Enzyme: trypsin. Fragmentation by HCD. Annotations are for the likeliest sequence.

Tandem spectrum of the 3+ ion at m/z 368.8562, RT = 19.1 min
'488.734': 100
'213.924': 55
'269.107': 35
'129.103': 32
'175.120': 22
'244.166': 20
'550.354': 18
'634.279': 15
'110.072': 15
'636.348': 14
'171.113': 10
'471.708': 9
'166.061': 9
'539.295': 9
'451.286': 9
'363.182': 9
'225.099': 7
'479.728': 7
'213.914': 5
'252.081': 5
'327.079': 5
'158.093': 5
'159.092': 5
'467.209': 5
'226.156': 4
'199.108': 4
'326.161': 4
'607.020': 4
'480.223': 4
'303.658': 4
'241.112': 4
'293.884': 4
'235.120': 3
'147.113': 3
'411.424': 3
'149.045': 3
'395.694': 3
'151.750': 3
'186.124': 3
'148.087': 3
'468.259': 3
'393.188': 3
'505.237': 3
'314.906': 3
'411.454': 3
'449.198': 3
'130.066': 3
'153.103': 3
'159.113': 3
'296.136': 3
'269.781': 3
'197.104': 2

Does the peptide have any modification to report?
The answer is no.

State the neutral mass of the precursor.
Evaluating 3 × (m/z − 1.00728) gives 1103.547 Da.

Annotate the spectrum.
  488.734 y7²⁺
  175.120 y1
  634.279 y5
  363.182 prec-NH3³⁺
  479.728 y7-H2O²⁺
  158.093 b2²⁺
  159.092 imm(W)
  480.223 y7-NH3²⁺
  395.694 y6²⁺
  505.237 y4

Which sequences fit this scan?
1. KWREENSR, 98%

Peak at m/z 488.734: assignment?
What appears at m/z 488.734 is y7²⁺, namely the last 7 residues (WREENSR), charge 2+.

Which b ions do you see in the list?
b2.

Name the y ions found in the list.
y1, y4, y5, y6 and y7.

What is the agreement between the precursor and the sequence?
A theoretical m/z of 368.8563 puts the error at -0.4 ppm.